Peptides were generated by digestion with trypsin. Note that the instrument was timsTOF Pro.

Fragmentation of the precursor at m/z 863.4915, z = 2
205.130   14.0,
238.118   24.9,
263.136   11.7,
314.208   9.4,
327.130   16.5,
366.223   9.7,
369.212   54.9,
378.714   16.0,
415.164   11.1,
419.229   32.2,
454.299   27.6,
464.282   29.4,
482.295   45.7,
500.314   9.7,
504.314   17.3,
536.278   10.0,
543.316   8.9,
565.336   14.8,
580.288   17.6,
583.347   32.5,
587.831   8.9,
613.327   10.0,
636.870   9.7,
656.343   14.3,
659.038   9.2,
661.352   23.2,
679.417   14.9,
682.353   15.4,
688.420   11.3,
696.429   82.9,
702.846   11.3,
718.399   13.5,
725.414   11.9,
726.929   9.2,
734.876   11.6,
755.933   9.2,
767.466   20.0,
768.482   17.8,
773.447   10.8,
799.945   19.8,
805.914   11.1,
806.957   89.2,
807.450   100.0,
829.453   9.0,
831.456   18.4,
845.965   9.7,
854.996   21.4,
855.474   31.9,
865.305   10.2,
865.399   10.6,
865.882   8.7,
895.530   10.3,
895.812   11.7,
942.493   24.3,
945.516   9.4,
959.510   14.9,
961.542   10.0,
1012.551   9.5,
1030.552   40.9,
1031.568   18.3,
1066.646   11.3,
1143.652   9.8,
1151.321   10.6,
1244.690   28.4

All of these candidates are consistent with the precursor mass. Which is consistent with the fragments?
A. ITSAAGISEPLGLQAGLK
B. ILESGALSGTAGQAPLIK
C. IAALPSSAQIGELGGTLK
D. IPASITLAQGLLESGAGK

Choice D, IPASITLAQGLLESGAGK. The b and y ion matches total 1 for A, 1 for B, 1 for C and 14 for D.

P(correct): 99%
Interpreted peaks:
mz,ion
369.212,b4
419.229,y5
464.282,b5-H2O
482.295,b5
565.336,b6-H2O
583.347,b6
661.352,y7
696.429,b7
767.466,b8
806.957,y17(2+)
831.456,y9
895.530,b9
942.493,y10-NH3
959.510,y10
1012.551,y11-H2O
1030.552,y11
1143.652,y12
1244.690,y13